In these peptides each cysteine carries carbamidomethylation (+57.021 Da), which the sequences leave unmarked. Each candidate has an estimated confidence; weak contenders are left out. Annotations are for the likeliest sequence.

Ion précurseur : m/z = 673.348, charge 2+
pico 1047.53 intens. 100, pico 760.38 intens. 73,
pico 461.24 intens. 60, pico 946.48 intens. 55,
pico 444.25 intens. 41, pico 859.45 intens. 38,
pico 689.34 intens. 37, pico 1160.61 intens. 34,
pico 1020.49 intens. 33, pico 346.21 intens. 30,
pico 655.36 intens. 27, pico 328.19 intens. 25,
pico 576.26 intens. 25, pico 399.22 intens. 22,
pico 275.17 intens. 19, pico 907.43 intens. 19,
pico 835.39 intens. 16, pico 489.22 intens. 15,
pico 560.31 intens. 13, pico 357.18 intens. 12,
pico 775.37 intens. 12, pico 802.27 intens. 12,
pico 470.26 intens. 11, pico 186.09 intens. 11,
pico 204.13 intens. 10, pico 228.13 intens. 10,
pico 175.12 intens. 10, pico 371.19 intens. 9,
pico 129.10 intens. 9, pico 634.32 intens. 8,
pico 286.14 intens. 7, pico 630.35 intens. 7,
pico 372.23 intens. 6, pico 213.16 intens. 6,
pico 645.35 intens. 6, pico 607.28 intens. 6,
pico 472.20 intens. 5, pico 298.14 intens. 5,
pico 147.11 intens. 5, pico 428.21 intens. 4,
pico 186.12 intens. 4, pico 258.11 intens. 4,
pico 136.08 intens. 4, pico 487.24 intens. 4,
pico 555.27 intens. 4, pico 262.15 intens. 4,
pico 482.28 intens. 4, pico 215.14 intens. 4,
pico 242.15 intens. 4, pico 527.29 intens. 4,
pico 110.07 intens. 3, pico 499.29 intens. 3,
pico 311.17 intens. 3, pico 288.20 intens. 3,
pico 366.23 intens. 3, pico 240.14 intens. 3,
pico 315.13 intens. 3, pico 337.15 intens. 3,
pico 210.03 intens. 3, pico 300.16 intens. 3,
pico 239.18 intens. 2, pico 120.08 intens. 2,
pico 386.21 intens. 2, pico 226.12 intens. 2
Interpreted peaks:
175.12  y1
186.09  b2
215.14  int. IT
242.15  int. QI
472.20  y4-NH3
489.22  y4
576.26  y5
689.34  y6
760.38  y7
859.45  y8
946.48  y9
1047.53  y10
1160.61  y11
Leading candidate: GQITSVALSPCGR
Posterior probability: 0.99
Alternative assignments: none found
PTMs: only the fixed ones
Chemical formula: C55H96N18O19S
Monoisotopic mass: 1344.6820 Da
Bond coverage: 9 of 12
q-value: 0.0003
Measured neutral mass: 1344.681 Da

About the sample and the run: The analysed material came from Polytomella sp. SAG 198.80. The sample: strain: SAG 198.80; material: cells; medium: HBP medium with butyrate (1 gC/L); time: exponential growth phase. Digestion: trypsin. Run on Q Exactive HF.